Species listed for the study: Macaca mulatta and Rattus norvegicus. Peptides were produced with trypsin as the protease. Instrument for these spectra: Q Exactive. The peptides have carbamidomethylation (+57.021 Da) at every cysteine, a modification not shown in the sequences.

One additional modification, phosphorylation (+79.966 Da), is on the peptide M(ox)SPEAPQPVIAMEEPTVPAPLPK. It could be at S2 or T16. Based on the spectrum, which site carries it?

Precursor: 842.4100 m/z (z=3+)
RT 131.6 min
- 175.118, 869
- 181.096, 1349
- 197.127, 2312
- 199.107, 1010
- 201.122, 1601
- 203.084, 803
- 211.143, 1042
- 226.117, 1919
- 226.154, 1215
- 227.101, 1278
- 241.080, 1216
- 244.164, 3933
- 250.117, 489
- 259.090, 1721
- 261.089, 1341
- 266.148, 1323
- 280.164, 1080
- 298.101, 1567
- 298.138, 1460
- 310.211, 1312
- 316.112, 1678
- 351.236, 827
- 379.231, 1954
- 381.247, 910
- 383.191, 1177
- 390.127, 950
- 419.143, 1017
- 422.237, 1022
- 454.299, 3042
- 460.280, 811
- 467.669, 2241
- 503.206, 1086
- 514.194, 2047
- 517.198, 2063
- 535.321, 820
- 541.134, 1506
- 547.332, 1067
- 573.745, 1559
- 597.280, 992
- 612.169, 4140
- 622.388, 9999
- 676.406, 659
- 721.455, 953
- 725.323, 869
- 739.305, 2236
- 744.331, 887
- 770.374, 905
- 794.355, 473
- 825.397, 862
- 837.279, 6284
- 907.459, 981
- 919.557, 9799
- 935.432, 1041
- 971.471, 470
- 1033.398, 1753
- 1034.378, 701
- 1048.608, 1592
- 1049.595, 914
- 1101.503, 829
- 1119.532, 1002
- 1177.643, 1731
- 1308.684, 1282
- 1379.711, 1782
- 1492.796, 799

Placement on S2 fits b5 at 612.169, b7 at 837.279 and y9 at 919.557; placement on T16 does not. It sits on S2: M(ox)S(ph)PEAPQPVIAMEEPTVPAPLPK.

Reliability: near certain, 99%
What each peak is:
internal PT-H2O 181.096
internal PV 197.127
internal PT 199.107
internal TV 201.122
internal AM 203.084
internal PL 211.143
internal PQ 226.117
y2-H2O 226.154
internal PE 227.101
internal EE-H2O 241.080
y2 244.164
internal EE 259.090
internal ME 261.089
internal PAP 266.148
internal PEA 298.138
internal PVI 310.211
internal PAPL 379.231
internal PVIA 381.247
internal MEE 390.127
internal PQPV 422.237
y4 454.299
y9++ 460.280
b5-H3PO4 514.194
internal PQPVI 535.321
b4 541.134
b5 612.169
y6 622.388
y7 721.455
b7-H3PO4 739.305
b7 837.279
y9 919.557
b9-H3PO4 935.432
b9 1033.398
y11 1177.643
y12 1308.684
y13 1379.711
y14 1492.796